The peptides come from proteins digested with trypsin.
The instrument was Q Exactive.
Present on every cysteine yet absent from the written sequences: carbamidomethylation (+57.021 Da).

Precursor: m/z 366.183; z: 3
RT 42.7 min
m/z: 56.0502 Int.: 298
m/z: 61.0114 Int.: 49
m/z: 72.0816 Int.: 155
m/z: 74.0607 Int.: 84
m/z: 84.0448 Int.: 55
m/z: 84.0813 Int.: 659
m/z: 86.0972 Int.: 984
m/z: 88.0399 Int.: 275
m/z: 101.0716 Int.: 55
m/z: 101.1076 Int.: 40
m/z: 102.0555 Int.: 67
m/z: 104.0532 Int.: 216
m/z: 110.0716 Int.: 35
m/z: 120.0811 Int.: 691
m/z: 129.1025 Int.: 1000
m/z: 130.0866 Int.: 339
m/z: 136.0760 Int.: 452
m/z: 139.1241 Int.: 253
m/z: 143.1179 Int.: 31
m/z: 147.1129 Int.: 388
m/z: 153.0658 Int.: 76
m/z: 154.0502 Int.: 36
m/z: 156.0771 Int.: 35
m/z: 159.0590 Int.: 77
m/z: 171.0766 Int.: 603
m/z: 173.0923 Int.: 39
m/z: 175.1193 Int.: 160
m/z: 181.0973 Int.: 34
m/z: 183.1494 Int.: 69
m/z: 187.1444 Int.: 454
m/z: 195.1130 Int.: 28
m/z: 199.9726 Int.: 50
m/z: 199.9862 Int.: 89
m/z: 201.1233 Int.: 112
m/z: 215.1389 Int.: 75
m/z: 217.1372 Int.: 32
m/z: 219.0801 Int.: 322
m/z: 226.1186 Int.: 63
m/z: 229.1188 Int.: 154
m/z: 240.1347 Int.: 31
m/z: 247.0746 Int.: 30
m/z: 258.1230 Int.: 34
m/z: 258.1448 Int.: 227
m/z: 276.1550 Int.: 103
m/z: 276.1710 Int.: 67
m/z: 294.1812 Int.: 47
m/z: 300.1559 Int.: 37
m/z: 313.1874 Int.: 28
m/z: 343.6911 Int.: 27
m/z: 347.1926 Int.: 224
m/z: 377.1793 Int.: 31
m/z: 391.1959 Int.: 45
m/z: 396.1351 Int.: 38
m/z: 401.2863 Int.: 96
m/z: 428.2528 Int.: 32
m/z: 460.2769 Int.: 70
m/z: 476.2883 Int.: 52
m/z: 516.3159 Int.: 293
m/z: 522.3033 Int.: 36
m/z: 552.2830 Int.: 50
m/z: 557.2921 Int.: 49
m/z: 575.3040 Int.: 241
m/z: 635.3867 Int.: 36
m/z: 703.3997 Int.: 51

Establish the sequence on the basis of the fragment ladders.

Precursor neutral mass is 1095.527 Da (m/z 366.183, charge state 3+).

y fragments, read from the C-terminus, starting with one water and one proton (19.018):
y1 147.1129: +128.0951 = K
y2 276.1550: +129.0421 = E
y3 347.1926: +71.0376 = A
y4 460.2769: +113.0843 = L/I
y5 575.3040: +115.0271 = D
y6 703.3997: +128.0957 = K
Between the last y ion and the whole peptide (MH+): 393.13 = an open gap

Combined: {393.13}KDLAEK. These steps give only the mass of each gap. Any L could be I.

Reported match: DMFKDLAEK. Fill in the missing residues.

393.13 = DMF (calculated 393.136)
Whole peptide: calculated 1095.527 Da, measured 1095.527.

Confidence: secure
Labelled peaks:
- y1-H2O, 129.10
- immonium L/I, 86.10
- immonium F, 120.08
- immonium K-NH3, 84.08
- y1, 147.11
- y1-NH3, 130.09
- a2, 219.08
- a1, 88.04
- y5, 575.30
- y2-H2O, 258.14
- y3, 347.19
- immonium M, 104.05
- int. DL, 229.12
- int. DL-CO, 201.12
- y2, 276.16
- y1^2+, 74.06
- y4, 460.28
- int. FK, 276.17
- immonium E, 102.06
- immonium E-H2O, 84.04
- y6, 703.40
- y5-H2O, 557.29
- int. FKD, 391.20
- immonium K, 101.11
- int. DLA, 300.16
- int. KDLA, 428.25
- b2, 247.07
- y6-NH3^2+, 343.69